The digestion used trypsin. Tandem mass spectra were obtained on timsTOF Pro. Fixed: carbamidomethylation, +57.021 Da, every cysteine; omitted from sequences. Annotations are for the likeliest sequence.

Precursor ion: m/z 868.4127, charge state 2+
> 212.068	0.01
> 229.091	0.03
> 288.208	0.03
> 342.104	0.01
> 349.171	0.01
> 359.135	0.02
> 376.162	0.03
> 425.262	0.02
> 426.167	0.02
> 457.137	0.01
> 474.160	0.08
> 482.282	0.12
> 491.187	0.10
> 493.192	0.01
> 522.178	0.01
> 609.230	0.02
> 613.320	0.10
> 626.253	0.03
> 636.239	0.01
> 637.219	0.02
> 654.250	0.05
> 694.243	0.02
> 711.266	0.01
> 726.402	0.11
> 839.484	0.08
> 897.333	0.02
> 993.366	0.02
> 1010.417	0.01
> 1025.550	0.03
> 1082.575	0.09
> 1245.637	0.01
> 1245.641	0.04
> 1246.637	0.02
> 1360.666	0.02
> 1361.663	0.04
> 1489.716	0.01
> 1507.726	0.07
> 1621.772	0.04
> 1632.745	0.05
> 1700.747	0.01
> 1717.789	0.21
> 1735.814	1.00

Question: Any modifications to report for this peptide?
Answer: No modifications to list.

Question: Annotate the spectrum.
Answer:
212.07 b2-NH3
229.09 b2
359.14 b3-NH3
376.16 b3
425.26 y3
426.17 internal FDY
474.16 b4-NH3
482.28 y4
491.19 b4
613.32 y5
626.25 a5
636.24 b5-H2O
637.22 b5-NH3
654.25 b5
694.24 b6-NH3
711.27 b6
726.40 y6
839.48 y7
897.33 b8
1010.42 b9
1025.55 y9
1082.58 y10
1245.64 y11
1246.64 y11 isotope
1360.67 y12
1489.72 y13-H2O
1507.73 y13
1621.77 y14
1735.81 prec

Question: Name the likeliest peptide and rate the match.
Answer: NNFDYGGEILMGHLR (prob. 99%)

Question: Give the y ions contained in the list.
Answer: y3, y4, y5, y6, y7, y9, y10, y11, y12, y13 and y14.

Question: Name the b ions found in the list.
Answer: b2, b3, b4, b5, b6, b8 and b9.

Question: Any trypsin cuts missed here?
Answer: No, none.

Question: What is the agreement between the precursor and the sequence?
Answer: Using the theoretical m/z of 868.4147, one obtains an error of -2.3 ppm.